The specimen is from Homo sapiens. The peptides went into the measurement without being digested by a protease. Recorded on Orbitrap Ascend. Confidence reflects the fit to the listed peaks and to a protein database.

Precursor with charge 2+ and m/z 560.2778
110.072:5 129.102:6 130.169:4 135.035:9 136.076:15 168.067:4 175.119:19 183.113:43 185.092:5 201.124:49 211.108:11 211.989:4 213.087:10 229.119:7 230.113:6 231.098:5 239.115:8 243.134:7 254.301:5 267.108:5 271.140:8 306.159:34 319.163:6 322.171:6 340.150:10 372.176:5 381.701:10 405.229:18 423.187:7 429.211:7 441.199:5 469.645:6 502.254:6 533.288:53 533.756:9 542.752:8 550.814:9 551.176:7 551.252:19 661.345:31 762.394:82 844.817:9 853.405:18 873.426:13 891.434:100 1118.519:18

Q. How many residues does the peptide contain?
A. 9 amino acid residues.

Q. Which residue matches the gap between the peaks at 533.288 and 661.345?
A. The separation is 128.057, consistent with glutamine (Q) at residue mass 128.059.

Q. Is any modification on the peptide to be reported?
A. Negative.

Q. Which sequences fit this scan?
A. EVETQQVMR
Conf.: 99%
Runners-up: nothing close

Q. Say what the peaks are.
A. y1 = 175.119, y2 = 306.159, y3 = 405.229, y4 = 533.288, y5 = 661.345, y6 = 762.394, y6++ = 381.701, y7 = 891.434, b2 = 229.119, y7-H2O = 873.426, b2-H2O = 211.108, b3-H2O = 340.150, b4-H2O = 441.199, a2 = 201.124, ET-H2O internal = 213.087, TQ internal = 230.113, ET internal = 231.098